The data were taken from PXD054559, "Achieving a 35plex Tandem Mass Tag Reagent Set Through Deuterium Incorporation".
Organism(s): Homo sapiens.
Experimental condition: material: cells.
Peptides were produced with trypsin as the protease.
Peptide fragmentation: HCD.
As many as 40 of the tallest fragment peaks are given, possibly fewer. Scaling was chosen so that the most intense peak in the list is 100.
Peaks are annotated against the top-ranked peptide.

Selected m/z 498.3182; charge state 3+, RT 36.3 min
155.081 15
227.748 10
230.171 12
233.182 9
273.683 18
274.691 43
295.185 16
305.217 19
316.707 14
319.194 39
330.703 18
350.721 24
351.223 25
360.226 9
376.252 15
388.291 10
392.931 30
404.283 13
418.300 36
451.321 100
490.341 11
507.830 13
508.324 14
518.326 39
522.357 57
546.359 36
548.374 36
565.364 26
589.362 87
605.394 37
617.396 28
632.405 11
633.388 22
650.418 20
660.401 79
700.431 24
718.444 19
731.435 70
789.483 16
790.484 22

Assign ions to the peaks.
y2++: 274.691
whole tag: 305.217
b1+: 418.300
y1+: 451.321
b2+: 546.359
y2+: 548.374
y3+: 605.394
b3+: 617.396
b4-H2O+: 700.431
b4+: 718.444
b5+: 789.483

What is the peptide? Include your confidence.
[TMTpro]-LQATAVGPK[TMTpro]
Confidence: confident

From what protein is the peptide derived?
Amyloid beta precursor protein binding family B member 1 (APBB1, O00213), residues 40 to 48.